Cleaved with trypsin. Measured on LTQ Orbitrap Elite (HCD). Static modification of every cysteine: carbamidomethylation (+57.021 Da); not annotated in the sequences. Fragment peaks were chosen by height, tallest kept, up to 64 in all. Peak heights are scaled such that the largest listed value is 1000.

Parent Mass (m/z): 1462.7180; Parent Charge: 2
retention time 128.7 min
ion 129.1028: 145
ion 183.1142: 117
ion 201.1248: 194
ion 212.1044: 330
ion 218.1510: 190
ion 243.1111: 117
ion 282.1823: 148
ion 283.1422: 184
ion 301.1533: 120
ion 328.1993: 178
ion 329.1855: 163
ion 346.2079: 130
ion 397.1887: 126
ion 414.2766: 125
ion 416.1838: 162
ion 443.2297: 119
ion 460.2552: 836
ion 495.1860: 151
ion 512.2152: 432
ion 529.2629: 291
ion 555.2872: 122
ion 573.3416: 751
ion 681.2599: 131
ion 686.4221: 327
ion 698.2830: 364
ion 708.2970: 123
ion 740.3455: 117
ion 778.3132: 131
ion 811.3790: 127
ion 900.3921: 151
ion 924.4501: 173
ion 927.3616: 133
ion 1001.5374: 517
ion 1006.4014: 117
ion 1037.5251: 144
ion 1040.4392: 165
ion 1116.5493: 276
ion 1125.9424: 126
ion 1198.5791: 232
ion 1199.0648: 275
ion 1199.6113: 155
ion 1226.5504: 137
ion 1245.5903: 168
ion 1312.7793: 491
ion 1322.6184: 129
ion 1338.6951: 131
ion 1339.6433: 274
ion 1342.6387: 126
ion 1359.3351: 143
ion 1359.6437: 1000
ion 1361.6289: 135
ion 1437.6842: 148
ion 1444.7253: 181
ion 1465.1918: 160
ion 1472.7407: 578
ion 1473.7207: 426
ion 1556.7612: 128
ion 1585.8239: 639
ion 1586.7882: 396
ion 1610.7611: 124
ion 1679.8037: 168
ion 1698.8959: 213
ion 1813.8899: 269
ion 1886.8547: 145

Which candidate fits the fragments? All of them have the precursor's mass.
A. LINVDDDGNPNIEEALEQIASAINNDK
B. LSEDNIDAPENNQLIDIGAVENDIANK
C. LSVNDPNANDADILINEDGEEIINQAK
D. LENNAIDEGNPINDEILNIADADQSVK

Option C, LSVNDPNANDADILINEDGEEIINQAK. Count of matched b and y ions: 0 for A, 1 for B, 20 for C and 0 for D.

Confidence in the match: secure
Matched peaks: 1359.6437 y12 | 460.2552 y4 | 573.3416 y5 | 1585.8239 y14 | 1472.7407 y13 | 1001.5374 y9 | 512.2152 PNAND internal | 212.1044 PN internal | 686.4221 y6 | 529.2629 b5 | 1116.5493 y10 | 1813.8899 y16 | 1198.5791 y22^2 | 1698.8959 y15 | 201.1248 b2 | 218.1510 y2 | 283.1422 PNA internal | 328.1993 y3-H2O | 1245.5903 y11 | 1679.8037 b16 | 329.1855 y3-NH3 | 282.1823 b3-H2O | 129.1028 y1-H2O | 1226.5504 b12 | 346.2079 y3 | 811.3790 b8 | 1342.6387 y12-NH3 | 301.1533 SVN internal | 443.2297 y4-NH3 | 243.1111 NQ internal | 183.1142 b2-H2O | 740.3455 b7